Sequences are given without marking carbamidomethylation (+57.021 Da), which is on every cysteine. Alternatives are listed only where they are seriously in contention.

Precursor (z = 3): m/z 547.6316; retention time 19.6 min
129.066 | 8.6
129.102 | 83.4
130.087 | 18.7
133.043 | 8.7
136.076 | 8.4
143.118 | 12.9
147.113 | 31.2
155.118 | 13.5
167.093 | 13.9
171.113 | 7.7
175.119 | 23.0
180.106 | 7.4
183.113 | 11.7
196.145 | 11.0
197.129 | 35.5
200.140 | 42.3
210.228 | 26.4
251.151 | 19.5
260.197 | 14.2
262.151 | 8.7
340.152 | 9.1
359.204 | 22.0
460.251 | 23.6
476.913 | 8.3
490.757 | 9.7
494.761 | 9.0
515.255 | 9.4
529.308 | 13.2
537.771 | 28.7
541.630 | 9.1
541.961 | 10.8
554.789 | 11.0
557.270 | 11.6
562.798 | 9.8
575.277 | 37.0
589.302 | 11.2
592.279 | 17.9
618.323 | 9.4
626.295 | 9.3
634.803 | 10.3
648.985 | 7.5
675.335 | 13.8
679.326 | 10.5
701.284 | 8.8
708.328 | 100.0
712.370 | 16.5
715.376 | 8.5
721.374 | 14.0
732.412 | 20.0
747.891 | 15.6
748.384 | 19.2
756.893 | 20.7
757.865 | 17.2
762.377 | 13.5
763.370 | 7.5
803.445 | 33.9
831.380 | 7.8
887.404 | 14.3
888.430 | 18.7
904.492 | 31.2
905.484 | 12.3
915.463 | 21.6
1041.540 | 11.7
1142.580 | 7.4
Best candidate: KAAVETHTAAQCILK (confidence 99%)
Mods: only the fixed ones
Precursor error: +0.8 ppm
Explained intensity: 42%
Bond coverage: 12 of 14
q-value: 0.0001
Organism: Toxoplasma gondii
Precursor neutral mass: 1639.873 Da
Assignments: [(129.10, "y1-H2O"), (130.09, "y1-NH3"), (133.04, "imm. C(cam)"), (147.11, "y1"), (183.11, "b2-NH3"), (200.14, "b2"), (260.20, "y2"), (490.76, "b10^2+"), (541.63, "precursor-H2O^3+"), (541.96, "precursor-NH3^3+"), (554.79, "b11^2+"), (562.80, "y10-H2O^2+"), (626.30, "b12-NH3^2+"), (634.80, "b12^2+"), (712.37, "y13-H2O^2+"), (715.38, "y6-NH3"), (721.37, "y13^2+"), (732.41, "y6"), (747.89, "b14^2+"), (748.38, "y14-NH3^2+"), (756.89, "y14^2+"), (803.45, "y7"), (904.49, "y8"), (1041.54, "y9"), (1142.58, "y10")]

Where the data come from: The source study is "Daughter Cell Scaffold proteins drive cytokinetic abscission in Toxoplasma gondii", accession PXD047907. In terms of species, the sample is from Toxoplasma gondii GT1. Sample conditions: material: tachyzoites. The proteins were cleaved with trypsin. Source instrument: Q Exactive.